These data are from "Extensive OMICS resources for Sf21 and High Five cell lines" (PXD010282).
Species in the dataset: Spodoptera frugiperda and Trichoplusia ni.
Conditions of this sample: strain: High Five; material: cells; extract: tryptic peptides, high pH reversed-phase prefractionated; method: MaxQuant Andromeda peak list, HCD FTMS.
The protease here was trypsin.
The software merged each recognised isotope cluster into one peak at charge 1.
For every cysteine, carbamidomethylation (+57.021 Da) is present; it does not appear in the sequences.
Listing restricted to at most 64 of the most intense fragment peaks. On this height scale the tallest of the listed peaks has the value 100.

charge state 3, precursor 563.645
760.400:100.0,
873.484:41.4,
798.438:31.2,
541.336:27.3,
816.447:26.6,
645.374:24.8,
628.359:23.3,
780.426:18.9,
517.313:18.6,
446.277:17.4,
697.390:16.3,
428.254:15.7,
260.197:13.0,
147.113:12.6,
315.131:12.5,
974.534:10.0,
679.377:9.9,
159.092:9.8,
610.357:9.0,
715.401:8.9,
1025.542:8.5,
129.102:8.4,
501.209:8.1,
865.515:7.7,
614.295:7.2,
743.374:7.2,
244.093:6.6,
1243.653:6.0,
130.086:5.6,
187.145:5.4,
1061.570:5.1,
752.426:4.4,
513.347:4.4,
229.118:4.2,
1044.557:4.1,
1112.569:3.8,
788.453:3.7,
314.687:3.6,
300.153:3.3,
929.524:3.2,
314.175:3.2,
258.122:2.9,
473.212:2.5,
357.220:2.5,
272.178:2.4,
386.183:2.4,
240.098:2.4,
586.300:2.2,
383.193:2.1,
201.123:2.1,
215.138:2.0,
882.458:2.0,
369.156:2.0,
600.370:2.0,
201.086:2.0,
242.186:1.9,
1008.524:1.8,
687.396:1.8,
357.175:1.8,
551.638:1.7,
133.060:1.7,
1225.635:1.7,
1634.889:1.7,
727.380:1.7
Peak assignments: 147.113 -> y1+, 260.197 -> y2+, 446.277 -> y3+, 517.313 -> y4+, 645.374 -> y5+, 760.400 -> y6+, 873.484 -> y7+, 974.534 -> y8+, 1061.570 -> y9+, 428.254 -> b4+, 541.336 -> b5+, 314.687 -> b6++, 715.401 -> b7+, 816.447 -> b8+, 929.524 -> b9+, 1044.557 -> b10+, 1243.653 -> b12+, 129.102 -> y1-H2O+, 130.086 -> y1-NH3+, 242.186 -> y2-H2O+, 743.374 -> y6-NH3+, 610.357 -> b6-H2O+, 697.390 -> b7-H2O+, 798.438 -> b8-H2O+, 1225.635 -> b12-H2O+, 788.453 -> a8+, 187.145 -> int. TL-CO, 201.086 -> int. EA, 201.123 -> int. LS, 215.138 -> int. TL, 229.118 -> int. VE, 244.093 -> int. DQ, 258.122 -> int. AW, 300.153 -> int. VEA, 315.131 -> int. DQA, 357.175 -> int. LDQ, 386.183 -> int. QAW, 501.209 -> int. DQAW, 159.092 -> imm W
ID: KVEALSSTLDQAWLK
Probability: 99%
Chemical formula: C76H125N19O24
Theoretical neutral mass: 1687.9145 Da
Explained intensity: 80%
Bond coverage: 11 of 14
Protein's organism: Trichoplusia ni
Observed mass: 1687.913 Da